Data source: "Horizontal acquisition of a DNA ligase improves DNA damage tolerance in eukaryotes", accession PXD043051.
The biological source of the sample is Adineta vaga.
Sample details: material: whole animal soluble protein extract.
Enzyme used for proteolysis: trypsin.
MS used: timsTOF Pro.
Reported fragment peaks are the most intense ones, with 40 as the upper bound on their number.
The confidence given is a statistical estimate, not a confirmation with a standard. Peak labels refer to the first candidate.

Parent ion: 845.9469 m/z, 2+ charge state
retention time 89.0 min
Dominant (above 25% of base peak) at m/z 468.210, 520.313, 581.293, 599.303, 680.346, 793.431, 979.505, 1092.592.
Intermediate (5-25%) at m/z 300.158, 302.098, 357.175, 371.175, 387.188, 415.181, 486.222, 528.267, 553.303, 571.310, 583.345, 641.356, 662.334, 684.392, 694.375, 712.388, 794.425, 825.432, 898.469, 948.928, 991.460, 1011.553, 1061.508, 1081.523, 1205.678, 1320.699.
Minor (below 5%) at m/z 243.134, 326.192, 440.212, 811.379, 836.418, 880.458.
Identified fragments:
- 520.31: y4
- 680.35: y5
- 793.43: y6
- 979.51: y7
- 1092.59: y8
- 1205.68: y9
- 1320.70: y10
- 243.13: b2
- 300.16: b3
- 486.22: b5
- 599.30: b6
- 712.39: b7
- 898.47: b8
- 1011.55: b9
- 468.21: b5-18
- 581.29: b6-18
- 694.38: b7-18
- 880.46: b8-18
- 571.31: a6
- 684.39: a7
- 357.18: LGAD internal
- 371.18: IC[+57.0215]P internal
Possible peptides: {"ELGADLIWIC[+57.0215]PIYK": 0.99}
Molecular formula: C80H123N17O21S | Calculated mass: 1689.8800 Da | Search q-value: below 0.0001 | Observed mass: 1689.879 Da | Order not shown by the fragments: E1-L2, P11-K14